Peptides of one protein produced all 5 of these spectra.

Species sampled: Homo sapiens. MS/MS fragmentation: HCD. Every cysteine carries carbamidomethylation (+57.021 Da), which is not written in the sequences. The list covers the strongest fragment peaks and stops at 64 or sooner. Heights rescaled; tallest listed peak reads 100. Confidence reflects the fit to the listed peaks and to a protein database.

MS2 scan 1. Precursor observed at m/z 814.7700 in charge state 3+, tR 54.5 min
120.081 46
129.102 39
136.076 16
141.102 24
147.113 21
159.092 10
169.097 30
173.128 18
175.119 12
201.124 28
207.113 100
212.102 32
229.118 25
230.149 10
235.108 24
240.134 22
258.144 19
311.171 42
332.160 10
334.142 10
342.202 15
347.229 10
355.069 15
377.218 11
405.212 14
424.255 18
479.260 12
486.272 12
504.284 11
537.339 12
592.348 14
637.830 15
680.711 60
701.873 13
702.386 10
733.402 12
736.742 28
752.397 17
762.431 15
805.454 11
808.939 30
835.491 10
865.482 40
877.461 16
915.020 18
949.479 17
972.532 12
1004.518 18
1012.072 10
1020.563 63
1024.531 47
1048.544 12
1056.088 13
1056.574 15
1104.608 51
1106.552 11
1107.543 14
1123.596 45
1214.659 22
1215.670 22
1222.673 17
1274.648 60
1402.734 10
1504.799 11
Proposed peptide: SFPAPNVILTKPEVSEGTEVTVK (strong)
Labelled peaks: a2 = 207.113 | y19 2+ = 1020.563 | y12 = 1274.648 | y21 2+ = 1104.608 | immonium F = 120.081 | int(PNV) = 311.171 | y16 2+ = 865.482 | y1-H2O = 129.102 | int(PN) = 212.102 | int(PA) = 169.097 | y15 2+ = 808.939 | int(VT) = 201.124 | y21 3+ = 736.742 | int(EV) = 229.118 | b2 = 235.108 | int(PA-CO) = 141.102 | y1 = 147.113 | y17 2+ = 915.020 | int(VT-CO) = 173.128 | int(PNVI) = 424.255 | y9 = 949.479 | y14 2+ = 752.397 | y12 2+ = 637.830 | int(PAPNVI) = 592.348 | y13 2+ = 701.873 | y20 2+ = 1056.088 | y10 = 1048.544 | y7 = 733.402 | int(PAPNV) = 479.260 | int(PNVIL) = 537.339 | y13 = 1402.734 | int(TK) = 230.149 | y3 = 347.229 | b3 = 332.160

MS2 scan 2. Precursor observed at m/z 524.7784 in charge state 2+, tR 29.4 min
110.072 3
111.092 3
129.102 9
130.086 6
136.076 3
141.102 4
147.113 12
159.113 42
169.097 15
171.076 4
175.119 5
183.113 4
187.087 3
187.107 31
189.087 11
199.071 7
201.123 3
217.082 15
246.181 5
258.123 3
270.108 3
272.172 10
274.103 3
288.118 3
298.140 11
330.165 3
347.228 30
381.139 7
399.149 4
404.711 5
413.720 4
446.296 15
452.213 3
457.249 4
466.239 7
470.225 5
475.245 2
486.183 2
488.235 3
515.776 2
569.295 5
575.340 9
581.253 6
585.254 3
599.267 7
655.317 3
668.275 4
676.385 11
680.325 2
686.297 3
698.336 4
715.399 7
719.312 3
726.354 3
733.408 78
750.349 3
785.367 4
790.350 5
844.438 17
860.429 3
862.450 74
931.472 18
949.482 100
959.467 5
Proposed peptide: VSEGTEVTVK (very strong)
Labelled peaks: y9 = 949.482 | y7 = 733.408 | y8 = 862.450 | a2 = 159.113 | b2 = 187.107 | y3 = 347.228 | y9-H2O = 931.472 | y8-H2O = 844.438 | int(SE) = 217.082 | y4 = 446.296 | b2-H2O = 169.097 | y1 = 147.113 | int(SE-CO) = 189.087 | y6 = 676.385 | b3-H2O = 298.140 | y5 = 575.340 | y1-H2O = 129.102 | y7-H2O = 715.399 | int(SE-H2O) = 199.071 | y9-H2O 2+ = 466.239 | y1-NH3 = 130.086 | y2 = 246.181 | b8-H2O = 785.367 | int(VT-H2O) = 183.113 | int(SEG) = 274.103 | b6-H2O = 585.254 | int(EGT-H2O) = 270.108 | int(TEV) = 330.165 | int(EGT) = 288.118 | int(VT) = 201.123 | y9 2+ = 475.245 | precursor-H2O 2+ = 515.776

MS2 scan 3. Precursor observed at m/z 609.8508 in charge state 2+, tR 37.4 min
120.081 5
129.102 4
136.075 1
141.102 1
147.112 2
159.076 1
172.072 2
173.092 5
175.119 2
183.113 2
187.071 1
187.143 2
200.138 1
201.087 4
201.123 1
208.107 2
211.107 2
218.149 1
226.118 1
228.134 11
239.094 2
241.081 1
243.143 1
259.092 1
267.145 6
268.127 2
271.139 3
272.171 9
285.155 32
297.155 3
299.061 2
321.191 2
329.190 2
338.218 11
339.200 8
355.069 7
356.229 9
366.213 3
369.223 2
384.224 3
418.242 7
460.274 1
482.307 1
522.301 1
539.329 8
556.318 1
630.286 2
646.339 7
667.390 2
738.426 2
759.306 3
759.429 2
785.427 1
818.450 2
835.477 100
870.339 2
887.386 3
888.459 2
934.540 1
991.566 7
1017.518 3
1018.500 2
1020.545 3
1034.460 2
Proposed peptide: LNGVPAQPLGPR (very strong)
Labelled peaks: y8 = 835.477 | b3 = 285.155 | b2 = 228.134 | y2 = 272.171 | a4 = 356.229 | int(QPL) = 339.200 | y5 = 539.329 | y8 2+ = 418.242 | y10 = 991.566 | b3-H2O = 267.145 | int(NGV) = 271.139 | b4 = 384.224 | b4-H2O = 366.213 | int(PAQ) = 297.155 | y1 = 175.119 | y8-NH3 = 818.450 | y7 = 738.426 | b2-NH3 = 211.107 | int(NG) = 172.072 | y6 = 667.390 | b3-NH3 = 268.127 | y3 = 329.190 | int(QP) = 226.118 | y5-NH3 = 522.301 | y9 = 934.540 | a2 = 200.138

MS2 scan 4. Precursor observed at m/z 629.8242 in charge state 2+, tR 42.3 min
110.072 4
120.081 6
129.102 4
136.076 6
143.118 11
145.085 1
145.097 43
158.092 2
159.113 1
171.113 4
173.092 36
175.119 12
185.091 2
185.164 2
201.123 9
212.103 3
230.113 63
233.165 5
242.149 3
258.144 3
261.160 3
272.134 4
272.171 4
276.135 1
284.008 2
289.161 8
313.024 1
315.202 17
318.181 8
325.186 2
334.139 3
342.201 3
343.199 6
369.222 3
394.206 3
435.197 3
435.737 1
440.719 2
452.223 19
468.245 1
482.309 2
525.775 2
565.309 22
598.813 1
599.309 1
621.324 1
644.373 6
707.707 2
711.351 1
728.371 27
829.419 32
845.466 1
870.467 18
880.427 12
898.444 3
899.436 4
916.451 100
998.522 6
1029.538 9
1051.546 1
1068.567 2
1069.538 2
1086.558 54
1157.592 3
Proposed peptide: TAGLSTYLYNR (very strong)
Labelled peaks: y7 = 916.451 | b3 = 230.113 | y9 = 1086.558 | a2 = 145.097 | b2 = 173.092 | y6 = 829.419 | y5 = 728.371 | y4 = 565.309 | y3 = 452.223 | a4 = 315.202 | y1 = 175.119 | int(GL-CO) = 143.118 | int(LS) = 201.123 | y8 = 1029.538 | y2 = 289.161 | immonium Y = 136.076 | b4 = 343.199 | int(GL) = 171.113 | y2-NH3 = 272.134 | y7-H2O = 898.444 | b3-H2O = 212.103 | y10 = 1157.592 | int(GLS) = 258.144 | y3-NH3 = 435.197 | int(AGL) = 242.149 | b4-H2O = 325.186 | y1-NH3 = 158.092 | y9-NH3 = 1069.538 | y5-NH3 = 711.351

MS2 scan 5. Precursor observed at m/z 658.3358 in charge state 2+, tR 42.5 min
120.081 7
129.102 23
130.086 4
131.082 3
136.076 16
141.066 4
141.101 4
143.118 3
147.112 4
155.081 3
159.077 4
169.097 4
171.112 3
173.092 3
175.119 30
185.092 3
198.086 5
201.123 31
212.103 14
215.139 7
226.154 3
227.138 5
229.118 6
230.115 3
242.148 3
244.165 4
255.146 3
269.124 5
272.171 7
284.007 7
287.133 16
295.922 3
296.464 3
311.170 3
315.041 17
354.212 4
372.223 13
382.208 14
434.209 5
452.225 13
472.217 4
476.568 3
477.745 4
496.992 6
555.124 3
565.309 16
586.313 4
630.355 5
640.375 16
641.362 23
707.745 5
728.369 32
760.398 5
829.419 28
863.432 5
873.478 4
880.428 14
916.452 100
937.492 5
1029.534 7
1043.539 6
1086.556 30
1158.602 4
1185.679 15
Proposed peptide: GTAGLSTYLYNR (very strong)
Labelled peaks: y7 = 916.452 | y5 = 728.369 | int(LS) = 201.123 | y1 = 175.119 | y9 = 1086.556 | y6 = 829.419 | immonium Y = 136.076 | y4 = 565.309 | b4 = 287.133 | b3-H2O = 212.103 | b5-H2O = 382.208 | y3 = 452.225 | y8 = 1029.534 | b4-H2O = 269.124 | b2 = 159.077 | b2-H2O = 141.066 | int(TA) = 173.092 | int(GL) = 171.112 | a2 = 131.082 | int(GL-CO) = 143.118 | int(AGL) = 242.148 | int(TA-H2O) = 155.081 | b3 = 230.115

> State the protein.
Intercellular adhesion molecule 1 (ICAM1, P05362).

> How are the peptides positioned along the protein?
SFPAPNVILTKPEVSEGTEVTVK (309-331), VSEGTEVTVK (322-331), LNGVPAQPLGPR (342-353), GTAGLSTYLYNR (494-505), TAGLSTYLYNR (495-505).

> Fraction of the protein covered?
9%, that is 47 of 532 residues.